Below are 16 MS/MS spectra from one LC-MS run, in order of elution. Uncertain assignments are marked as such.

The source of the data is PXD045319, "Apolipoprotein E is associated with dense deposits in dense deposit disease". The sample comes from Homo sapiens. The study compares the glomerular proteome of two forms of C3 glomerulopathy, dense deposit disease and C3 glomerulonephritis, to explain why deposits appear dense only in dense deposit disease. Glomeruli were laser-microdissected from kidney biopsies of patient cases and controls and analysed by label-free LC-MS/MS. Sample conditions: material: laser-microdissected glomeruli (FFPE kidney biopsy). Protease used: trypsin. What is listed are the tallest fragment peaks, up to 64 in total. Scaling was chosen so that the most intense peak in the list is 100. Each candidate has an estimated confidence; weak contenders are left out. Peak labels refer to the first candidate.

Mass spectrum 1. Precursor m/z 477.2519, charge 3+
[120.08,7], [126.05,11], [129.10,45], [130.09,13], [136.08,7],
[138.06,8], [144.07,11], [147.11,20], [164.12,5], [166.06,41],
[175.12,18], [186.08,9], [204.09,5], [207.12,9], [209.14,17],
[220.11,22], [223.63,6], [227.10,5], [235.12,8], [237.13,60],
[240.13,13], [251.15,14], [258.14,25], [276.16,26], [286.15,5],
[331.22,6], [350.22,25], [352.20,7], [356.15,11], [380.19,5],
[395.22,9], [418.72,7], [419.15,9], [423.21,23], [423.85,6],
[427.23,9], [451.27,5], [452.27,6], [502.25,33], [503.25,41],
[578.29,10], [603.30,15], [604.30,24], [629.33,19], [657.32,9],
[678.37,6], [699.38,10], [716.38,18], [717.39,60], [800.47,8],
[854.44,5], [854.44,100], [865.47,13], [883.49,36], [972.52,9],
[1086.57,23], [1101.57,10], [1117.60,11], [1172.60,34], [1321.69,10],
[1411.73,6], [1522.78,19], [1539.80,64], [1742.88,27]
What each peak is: 175.12 (y1); 331.22 (y2); 223.63 (y3^2); 800.47 (y7); 972.52 (y9); 1101.57 (y10); 1172.60 (y11); 258.14 (b2); 578.29 (y11-17^2); 240.13 (b2-18)
Suggested sequence: EKAEGDVAALN[Deamidated]RR - 60%

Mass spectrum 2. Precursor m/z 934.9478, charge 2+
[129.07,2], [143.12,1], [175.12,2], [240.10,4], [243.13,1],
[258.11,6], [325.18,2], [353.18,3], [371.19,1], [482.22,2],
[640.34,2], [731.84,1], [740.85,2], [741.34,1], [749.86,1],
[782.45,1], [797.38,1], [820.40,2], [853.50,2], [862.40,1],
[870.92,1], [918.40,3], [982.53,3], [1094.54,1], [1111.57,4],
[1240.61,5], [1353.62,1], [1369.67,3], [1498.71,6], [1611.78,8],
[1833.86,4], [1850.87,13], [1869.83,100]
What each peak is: 640.34 (y5); 782.45 (y6); 853.50 (y7); 982.53 (y8); 1111.57 (y9); 1240.61 (y10); 1369.67 (y11); 1498.71 (y12); 749.86 (y12^2); 1611.78 (y13); 258.11 (b2); 371.19 (b3); 797.38 (b13^2); 1094.54 (y9-17); 740.85 (y12-18^2); 741.34 (y12-17^2); 240.10 (b2-18); 353.18 (b3-18); 482.22 (b4-18); 731.84 (b12-18^2)
Suggested sequence: EQLEEEEEAK[Methyl]HNLEK - 90%
Modified residues: methylation on K10 | Monoisotopic mass: 1867.8800 Da | Error: +0.6 ppm | Matched intensity: 30%

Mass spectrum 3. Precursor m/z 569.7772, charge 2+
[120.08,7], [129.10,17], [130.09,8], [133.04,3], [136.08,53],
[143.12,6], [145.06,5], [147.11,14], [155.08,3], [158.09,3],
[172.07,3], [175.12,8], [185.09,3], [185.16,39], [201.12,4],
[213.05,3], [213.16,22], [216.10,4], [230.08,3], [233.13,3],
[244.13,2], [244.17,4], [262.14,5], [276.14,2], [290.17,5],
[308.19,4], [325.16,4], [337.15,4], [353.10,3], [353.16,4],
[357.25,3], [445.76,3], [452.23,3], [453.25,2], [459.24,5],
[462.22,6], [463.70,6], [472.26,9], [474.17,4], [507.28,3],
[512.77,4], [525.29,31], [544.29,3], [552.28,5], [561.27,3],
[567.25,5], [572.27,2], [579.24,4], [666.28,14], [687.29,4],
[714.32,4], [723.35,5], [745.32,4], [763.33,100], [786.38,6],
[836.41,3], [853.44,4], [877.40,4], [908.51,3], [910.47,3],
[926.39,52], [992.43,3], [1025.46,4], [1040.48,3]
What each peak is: 147.11 (y1); 290.17 (y2); 579.24 (y4); 666.28 (y5); 763.33 (y6); 926.39 (y7); 463.70 (y7^2); 1025.46 (y8); 213.16 (b2); 129.10 (y1-18); 130.09 (y1-17); 745.32 (y6-18); 185.16 (a2); 185.09 (PS internal); 133.04 (imm C(cam)); 136.08 (imm Y)
Suggested sequence: LVYPSC[Carbamidomethyl]EE[Methyl]K - 85%
Modified residues: carbamidomethylation on C6 and methylation on E8 | Monoisotopic mass: 1137.5376 Da | Error: +2.0 ppm | Matched intensity: 61%

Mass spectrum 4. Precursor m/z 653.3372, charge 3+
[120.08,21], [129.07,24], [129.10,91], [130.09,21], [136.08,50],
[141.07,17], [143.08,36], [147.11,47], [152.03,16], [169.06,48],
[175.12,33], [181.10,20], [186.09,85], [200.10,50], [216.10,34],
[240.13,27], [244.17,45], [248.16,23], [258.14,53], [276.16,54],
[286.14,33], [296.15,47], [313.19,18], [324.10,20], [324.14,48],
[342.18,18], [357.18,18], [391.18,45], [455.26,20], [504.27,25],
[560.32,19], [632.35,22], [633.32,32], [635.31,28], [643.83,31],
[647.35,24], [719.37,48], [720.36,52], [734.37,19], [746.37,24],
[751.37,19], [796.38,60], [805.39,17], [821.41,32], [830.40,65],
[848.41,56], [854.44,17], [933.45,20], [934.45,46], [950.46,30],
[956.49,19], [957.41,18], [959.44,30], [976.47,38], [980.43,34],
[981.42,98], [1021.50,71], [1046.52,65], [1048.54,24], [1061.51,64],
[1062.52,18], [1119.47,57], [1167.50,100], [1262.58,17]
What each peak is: 147.11 (y1); 248.16 (y2); 504.27 (y4); 632.35 (y6); 719.37 (y7); 848.41 (y8); 976.47 (y9); 143.08 (b2); 342.18 (b4); 455.26 (b5); 129.10 (y1-18); 130.09 (y1-17); 830.40 (y8-18); 959.44 (y9-17)
Suggested sequence: AAAQLLQSQAQQ[Deamidated]SGAQQTK - 60% or AAAQLLQSQAQQSGAQQ[Deamidated]TK - 20% or AAAQLLQSQAQQSGAQ[Deamidated]QTK - 15%
The fragments leave the site open.

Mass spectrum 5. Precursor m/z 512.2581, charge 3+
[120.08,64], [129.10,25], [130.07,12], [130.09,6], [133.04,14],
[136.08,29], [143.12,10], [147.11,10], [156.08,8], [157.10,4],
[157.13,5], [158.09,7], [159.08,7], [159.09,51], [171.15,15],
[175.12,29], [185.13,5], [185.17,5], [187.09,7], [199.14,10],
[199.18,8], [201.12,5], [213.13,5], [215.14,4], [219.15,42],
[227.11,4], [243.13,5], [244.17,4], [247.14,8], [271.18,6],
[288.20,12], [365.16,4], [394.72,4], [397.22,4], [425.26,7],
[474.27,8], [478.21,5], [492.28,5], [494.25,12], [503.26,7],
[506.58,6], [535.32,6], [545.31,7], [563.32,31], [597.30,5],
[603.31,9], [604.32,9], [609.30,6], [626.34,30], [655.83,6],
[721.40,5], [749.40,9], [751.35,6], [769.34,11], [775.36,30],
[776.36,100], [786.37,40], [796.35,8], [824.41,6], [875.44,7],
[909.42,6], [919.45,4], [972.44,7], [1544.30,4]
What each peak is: 175.12 (y1); 288.20 (y2); 425.26 (y3); 213.13 (y3^2); 626.34 (y5); 786.37 (y6); 244.17 (b2); 492.28 (b4); 563.32 (b5); 749.40 (b6); 909.42 (b7); 158.09 (y1-17); 271.18 (y2-17); 769.34 (y6-17); 478.21 (y7-17^2); 474.27 (b4-18); 545.31 (b5-18); 535.32 (a5); 721.40 (a6); 506.58 (p-17^3); 120.08 (imm F); 133.04 (imm C(cam)); 159.09 (imm W)
Suggested sequence: K[Methyl]TFTAWC[Carbamidomethyl]NSHLR - 80%

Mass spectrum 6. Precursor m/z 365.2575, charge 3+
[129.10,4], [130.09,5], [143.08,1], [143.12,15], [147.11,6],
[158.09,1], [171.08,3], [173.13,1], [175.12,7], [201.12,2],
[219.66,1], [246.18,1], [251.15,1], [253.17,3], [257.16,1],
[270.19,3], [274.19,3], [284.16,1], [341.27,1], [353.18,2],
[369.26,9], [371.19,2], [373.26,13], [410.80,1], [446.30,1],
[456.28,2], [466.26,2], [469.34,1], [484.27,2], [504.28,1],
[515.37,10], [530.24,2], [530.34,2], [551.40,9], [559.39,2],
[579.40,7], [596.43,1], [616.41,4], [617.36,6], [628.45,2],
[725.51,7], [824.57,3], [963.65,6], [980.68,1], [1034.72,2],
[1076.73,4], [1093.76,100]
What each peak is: 175.12 (y1); 274.19 (y2); 373.26 (y3); 515.37 (y4); 628.45 (y5); 725.51 (y6); 824.57 (y7); 980.68 (y8); 270.19 (b2); 369.26 (b3); 579.40 (b5); 410.80 (b7^2); 158.09 (y1-17); 257.16 (y2-17); 963.65 (y8-17); 253.17 (b2-17); 341.27 (a3); 551.40 (a5); 1093.76 (p)
Suggested sequence: IRVPLK[Methyl]VVR - 90%
Modified residues: methylation on K6 | Monoisotopic mass: 1092.7495 Da | Error: +1.0 ppm | Matched intensity: 71%

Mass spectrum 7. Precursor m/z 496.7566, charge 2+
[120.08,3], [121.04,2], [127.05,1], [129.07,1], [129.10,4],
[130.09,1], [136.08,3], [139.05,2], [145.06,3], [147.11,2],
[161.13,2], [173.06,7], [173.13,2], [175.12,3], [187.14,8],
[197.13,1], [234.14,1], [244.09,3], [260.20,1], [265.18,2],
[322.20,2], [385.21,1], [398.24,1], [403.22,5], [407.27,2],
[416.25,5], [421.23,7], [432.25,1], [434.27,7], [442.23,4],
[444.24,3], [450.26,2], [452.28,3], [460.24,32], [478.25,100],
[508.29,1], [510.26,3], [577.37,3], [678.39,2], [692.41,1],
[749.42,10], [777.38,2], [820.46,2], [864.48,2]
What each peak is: none made
Suggested sequence: unassigned

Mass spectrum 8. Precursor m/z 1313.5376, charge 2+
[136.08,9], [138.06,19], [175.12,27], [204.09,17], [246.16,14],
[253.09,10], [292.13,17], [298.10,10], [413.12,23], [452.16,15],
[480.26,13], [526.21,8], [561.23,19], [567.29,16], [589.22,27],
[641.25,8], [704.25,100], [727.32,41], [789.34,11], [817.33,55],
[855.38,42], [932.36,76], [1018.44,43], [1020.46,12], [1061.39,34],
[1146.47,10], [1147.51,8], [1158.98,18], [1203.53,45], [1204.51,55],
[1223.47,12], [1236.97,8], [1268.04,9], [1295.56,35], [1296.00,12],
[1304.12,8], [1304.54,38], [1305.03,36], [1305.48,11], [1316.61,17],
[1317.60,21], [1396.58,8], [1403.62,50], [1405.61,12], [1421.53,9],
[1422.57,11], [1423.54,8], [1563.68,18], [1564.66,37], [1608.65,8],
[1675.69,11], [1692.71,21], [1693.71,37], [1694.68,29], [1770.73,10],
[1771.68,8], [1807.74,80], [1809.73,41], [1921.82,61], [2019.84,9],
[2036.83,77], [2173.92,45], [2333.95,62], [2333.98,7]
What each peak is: 175.12 (y1); 246.16 (y2); 480.26 (y4); 567.29 (y5); 727.32 (y6); 855.38 (y7); 1018.44 (y8); 1203.53 (y10); 1316.61 (y11); 1403.62 (y12); 1563.68 (y13); 1692.71 (y14); 1807.74 (y15); 292.13 (b2); 452.16 (b3); 589.22 (b4); 704.25 (b5); 817.33 (b6); 932.36 (b7); 1061.39 (b8); 1421.53 (b11); 1675.69 (y14-17); 561.23 (a4); 789.34 (a6); 253.09 (HD internal); 298.10 (C[Carbamidomethyl]H internal); 413.12 (C[Carbamidomethyl]HD internal); 526.21 (C[Carbamidomethyl]HDI internal); 136.08 (imm Y); 1693.71 (y14 M+1)
Suggested sequence: YQC[Carbamidomethyl]HDIDEC[Carbamidomethyl]SLGQYQC[Carbamidomethyl]SSFAR isolated at M+2 - 99%
Modified residues: carbamidomethylation on C3, carbamidomethylation on C9 and carbamidomethylation on C16 | Monoisotopic mass: 2623.0526 Da | Matched intensity: 54%

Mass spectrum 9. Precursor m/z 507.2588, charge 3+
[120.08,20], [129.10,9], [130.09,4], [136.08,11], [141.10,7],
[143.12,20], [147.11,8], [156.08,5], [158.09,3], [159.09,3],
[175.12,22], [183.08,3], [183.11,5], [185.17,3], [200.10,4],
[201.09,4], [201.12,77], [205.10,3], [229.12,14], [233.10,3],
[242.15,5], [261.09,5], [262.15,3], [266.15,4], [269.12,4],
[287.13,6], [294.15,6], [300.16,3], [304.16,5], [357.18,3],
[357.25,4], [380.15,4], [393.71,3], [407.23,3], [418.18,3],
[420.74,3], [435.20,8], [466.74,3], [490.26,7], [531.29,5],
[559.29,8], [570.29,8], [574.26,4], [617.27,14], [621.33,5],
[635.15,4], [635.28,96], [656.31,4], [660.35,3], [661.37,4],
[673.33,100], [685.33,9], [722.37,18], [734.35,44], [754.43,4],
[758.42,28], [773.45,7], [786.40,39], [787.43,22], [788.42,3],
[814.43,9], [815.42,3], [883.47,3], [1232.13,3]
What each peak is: 175.12 (y1); 304.16 (y2); 435.20 (y3); 635.28 (y5); 734.35 (y6); 559.29 (b5); 673.33 (b6); 393.71 (b7^2); 158.09 (y1-17); 287.13 (y2-17); 418.18 (y3-17); 617.27 (y5-18); 656.31 (b6-17); 531.29 (a5); 183.08 (EA-18 internal); 201.09 (EA internal); 201.12 (VE-28 internal); 229.12 (VE internal); 233.10 (ME-28 internal); 261.09 (ME internal); 300.16 (VEA internal)
Suggested sequence: VK[Methyl]EGMNIVEAMER - 65% or VKE[Methyl]GMNIVEAMER - 15%
The fragments leave the site open.

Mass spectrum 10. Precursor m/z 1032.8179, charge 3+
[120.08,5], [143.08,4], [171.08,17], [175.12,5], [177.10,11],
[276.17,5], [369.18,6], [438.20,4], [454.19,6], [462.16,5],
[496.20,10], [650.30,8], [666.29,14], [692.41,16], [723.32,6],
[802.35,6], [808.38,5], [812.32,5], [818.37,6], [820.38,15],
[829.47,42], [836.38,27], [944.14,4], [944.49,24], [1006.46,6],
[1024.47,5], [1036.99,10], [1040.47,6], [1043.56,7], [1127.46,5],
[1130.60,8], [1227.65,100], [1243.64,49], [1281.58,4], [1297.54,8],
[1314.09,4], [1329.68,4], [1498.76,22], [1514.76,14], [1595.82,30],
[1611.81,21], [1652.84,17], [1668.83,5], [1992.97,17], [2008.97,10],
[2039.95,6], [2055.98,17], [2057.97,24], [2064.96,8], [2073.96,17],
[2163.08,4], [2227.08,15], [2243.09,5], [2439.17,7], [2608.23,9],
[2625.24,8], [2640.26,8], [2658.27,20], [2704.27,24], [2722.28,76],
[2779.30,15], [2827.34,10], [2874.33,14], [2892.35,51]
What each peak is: 175.12 (y1); 276.17 (y2); 692.41 (y6); 829.47 (y7); 944.49 (y8); 1043.56 (y9); 1130.60 (y10); 1227.65 (y11); 1498.76 (y14); 1611.81 (y15); 1668.83 (y16); 1036.99 (y20^2); 2243.09 (y22); 2625.24 (y26); 2722.28 (y27); 2779.30 (y28); 2892.35 (y29); 1024.47 (b11); 1281.58 (b14); 2008.97 (y20-64); 2658.27 (y27-64); 2704.27 (y27-18); 2874.33 (y29-18); 1006.46 (b11-18); 177.10 (a2); 143.08 (P[Oxidation]G-28 internal); 171.08 (P[Oxidation]G internal); 369.18 (P[Oxidation]GTP internal); 438.20 (P[Oxidation]GPP[Oxidation]G internal); 462.16 (P[Oxidation]GSM[Oxidation]G internal); 120.08 (imm F)
Suggested sequence: GFP[Oxidation]GPP[Oxidation]GPDGLP[Oxidation]GSM[Oxidation]GP[Oxidation]P[Oxidation]GTPSVDHGFLVTR - 65%

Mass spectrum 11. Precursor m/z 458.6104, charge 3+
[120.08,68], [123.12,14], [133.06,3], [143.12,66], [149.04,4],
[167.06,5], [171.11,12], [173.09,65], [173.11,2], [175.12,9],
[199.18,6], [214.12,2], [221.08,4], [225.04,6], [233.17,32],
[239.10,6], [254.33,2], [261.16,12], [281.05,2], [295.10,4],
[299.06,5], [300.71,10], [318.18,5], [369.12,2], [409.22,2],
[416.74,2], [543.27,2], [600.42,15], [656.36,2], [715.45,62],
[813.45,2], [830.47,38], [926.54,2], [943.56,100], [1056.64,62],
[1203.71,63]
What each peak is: 175.12 (y1); 600.42 (y5); 300.71 (y5^2); 715.45 (y6); 830.47 (y7); 943.56 (y8); 1056.64 (y9); 1203.71 (y10); 171.11 (b2); 318.18 (b3); 813.45 (y7-17); 143.12 (a2); 233.17 (LF-28 internal); 261.16 (LF internal); 120.08 (imm F)
Suggested sequence: GLFIIDDK[Methyl]GILR - 85%
Modified residues: methylation on K8 | Monoisotopic mass: 1372.8078 Da | Error: +1.1 ppm | Matched intensity: 80%

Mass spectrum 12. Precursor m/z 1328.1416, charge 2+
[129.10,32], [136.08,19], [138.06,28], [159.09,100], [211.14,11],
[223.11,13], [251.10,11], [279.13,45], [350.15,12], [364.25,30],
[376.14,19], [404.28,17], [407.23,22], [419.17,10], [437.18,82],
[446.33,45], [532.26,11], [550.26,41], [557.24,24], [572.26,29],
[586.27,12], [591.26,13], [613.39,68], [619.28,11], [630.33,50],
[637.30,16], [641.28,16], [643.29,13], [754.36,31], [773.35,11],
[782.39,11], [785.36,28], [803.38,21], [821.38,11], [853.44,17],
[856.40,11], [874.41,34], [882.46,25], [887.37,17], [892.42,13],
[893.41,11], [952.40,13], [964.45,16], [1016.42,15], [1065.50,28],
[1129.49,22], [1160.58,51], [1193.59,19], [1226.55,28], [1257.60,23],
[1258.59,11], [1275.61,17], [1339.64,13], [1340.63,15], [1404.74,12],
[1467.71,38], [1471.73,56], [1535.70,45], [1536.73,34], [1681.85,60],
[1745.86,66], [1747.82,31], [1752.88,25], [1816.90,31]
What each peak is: 279.13 (y2); 407.23 (y3); 893.41 (y7); 964.45 (y8); 1160.58 (y10); 1535.70 (y13); 1745.86 (y15); 1816.90 (y16); 251.10 (b2); 437.18 (b3); 550.26 (b4); 637.30 (b5); 1681.85 (y15-64); 1752.88 (y16-64); 1275.61 (y22-18^2); 419.17 (b3-18); 532.26 (b4-18); 619.28 (b5-18); 821.38 (b7-18); 892.42 (b8-18); 223.11 (a2); 376.14 (PMM[Oxidation] internal); 572.26 (PMM[Oxidation]PV internal); 586.27 (PLPMM[Oxidation] internal); 643.29 (PMM[Oxidation]PVA internal); 136.08 (imm Y); 159.09 (imm W)
Suggested sequence: SYWLSTTAPLPMM[Oxidation]PVAEDEIKPY - 50% or SYWLSTTAPLPM[Oxidation]MPVAEDEIKPY - 40% or SYWLSTTAPLP[Oxidation]MMPVAEDEIKPY - 10%
The fragments leave the site open.

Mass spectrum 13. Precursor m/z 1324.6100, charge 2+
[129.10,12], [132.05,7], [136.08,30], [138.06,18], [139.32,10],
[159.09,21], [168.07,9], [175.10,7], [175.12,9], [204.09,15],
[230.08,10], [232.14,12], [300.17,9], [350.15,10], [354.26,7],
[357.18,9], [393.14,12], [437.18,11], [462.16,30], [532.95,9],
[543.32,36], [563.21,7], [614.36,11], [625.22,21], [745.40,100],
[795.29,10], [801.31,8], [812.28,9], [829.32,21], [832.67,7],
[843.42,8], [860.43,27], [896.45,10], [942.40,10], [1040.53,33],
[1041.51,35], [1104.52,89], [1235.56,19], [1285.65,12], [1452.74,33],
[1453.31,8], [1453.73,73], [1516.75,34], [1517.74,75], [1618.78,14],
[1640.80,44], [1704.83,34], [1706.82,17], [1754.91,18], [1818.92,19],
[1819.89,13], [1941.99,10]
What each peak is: 175.12 (y1); 232.14 (y2); 543.32 (y5); 614.36 (y6); 745.40 (y7); 860.43 (y8); 1235.56 (y11); 1516.75 (y14); 1704.83 (y16); 230.08 (b2); 393.14 (b3); 829.32 (b6); 942.40 (b7); 1452.74 (y14-64); 462.16 (b4-18); 625.22 (b5-18); 812.28 (b6-17); 357.18 (STPA internal); 437.18 (SYW internal); 136.08 (imm Y); 159.09 (imm W); 1453.73 (y14-64 M+1)
Suggested sequence: NDYSYWLSTPALM[Oxidation]PMN[Deamidated]MAPITGR isolated at M+2 - 90%
Modified residues: oxidation on M13 and deamidation on N16 | Monoisotopic mass: 2645.1964 Da | Matched intensity: 51%

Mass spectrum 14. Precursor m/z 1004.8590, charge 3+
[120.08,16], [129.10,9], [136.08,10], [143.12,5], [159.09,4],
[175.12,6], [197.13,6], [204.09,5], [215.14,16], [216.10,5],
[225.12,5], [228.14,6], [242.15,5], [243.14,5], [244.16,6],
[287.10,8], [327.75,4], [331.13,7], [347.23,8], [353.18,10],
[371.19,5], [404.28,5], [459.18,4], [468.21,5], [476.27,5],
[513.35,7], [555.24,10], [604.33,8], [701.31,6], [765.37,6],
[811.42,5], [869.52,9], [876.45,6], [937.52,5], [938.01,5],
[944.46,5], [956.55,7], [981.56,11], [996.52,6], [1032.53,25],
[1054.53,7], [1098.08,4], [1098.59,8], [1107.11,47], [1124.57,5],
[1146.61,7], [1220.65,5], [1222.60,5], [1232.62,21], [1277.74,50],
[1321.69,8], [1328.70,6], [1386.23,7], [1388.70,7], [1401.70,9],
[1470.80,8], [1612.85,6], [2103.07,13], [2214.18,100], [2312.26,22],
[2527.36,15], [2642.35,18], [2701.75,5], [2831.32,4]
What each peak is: 347.23 (y3); 476.27 (y4); 604.33 (y5); 1032.53 (y9); 1232.62 (y11); 937.52 (y16^2); 1107.11 (y19^2); 2312.26 (y20); 1220.65 (y21^2); 2527.36 (y22); 2642.35 (y23); 1321.69 (y23^2); 243.14 (b2); 371.19 (b3); 701.31 (b6); 129.10 (y1-18); 1098.08 (y19-18^2); 1098.59 (y19-17^2); 225.12 (b2-18); 353.18 (b3-18); 468.21 (b4-18); 555.24 (b5-18); 215.14 (a2); 331.13 (QDS internal); 459.18 (QDSQ internal); 143.12 (imm K(ac))
Suggested sequence: EIQDSQVPLEK[Acetyl]ETLKSLGEEIQESLK - 20% or EIQDSQVPLEKETLK[Acetyl]SLGEEIQESLK - 15%
The fragments leave the site open.

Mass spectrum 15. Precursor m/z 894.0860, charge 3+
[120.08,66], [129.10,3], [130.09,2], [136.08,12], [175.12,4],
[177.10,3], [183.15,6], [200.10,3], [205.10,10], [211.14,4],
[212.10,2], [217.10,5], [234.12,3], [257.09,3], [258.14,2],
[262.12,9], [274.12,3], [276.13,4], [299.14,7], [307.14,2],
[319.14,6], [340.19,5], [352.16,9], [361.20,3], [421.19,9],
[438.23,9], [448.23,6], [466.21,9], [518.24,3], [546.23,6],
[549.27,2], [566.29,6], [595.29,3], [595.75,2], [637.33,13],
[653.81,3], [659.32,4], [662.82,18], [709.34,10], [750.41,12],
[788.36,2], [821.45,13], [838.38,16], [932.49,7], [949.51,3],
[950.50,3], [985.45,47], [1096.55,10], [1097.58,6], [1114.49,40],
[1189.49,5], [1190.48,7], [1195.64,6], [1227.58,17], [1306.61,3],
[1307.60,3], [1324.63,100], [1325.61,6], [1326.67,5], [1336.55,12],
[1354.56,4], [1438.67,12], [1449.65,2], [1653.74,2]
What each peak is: 438.23 (y3); 566.29 (y4); 637.33 (y5); 750.41 (y6); 821.45 (y7); 949.51 (y8); 1195.64 (y10); 1326.67 (y11); 1354.56 (b13); 129.10 (y1-18); 130.09 (y1-17); 258.14 (y2-17); 932.49 (y8-17); 1336.55 (b13-18); 299.14 (a2); 120.08 (imm F); 136.08 (imm Y); 950.50 (y8 M+1)
Suggested sequence: YYGGGYGSTQ[Deamidated]ATFMVFQALAQYQK - 75%

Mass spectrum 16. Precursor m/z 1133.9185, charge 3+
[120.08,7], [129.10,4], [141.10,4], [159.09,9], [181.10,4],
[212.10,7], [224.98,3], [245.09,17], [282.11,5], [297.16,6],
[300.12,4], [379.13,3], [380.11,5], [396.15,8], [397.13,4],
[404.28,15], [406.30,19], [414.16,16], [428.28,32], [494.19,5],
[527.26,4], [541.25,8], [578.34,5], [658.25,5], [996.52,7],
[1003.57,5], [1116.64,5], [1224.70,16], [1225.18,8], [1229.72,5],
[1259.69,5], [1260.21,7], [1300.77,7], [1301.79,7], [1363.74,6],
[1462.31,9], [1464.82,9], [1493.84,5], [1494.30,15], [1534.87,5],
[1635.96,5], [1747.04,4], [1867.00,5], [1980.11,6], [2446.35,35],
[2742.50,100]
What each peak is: 527.26 (y4); 1003.57 (y8); 1116.64 (y9); 1300.77 (y11); 1534.87 (y13); 2446.35 (y21); 2742.50 (y24); 212.10 (b2); 414.16 (b4); 658.25 (b6); 129.10 (y1-18); 282.11 (b3-17); 396.15 (b4-18); 397.13 (b4-17); 494.19 (b5-17); 245.09 (PM[Oxidation] internal); 297.16 (PQA internal); 300.12 (PSD internal); 159.09 (imm W)
Suggested sequence: NPSDPM[Oxidation]PQAPALWIETTAYALLHLLLH[Carbamidomethyl]EGK - 20% or NPSDP[Oxidation]MPQAPALWIETTAYALLHLLLH[Carbamidomethyl]EGK - 15%
The fragments leave the site open.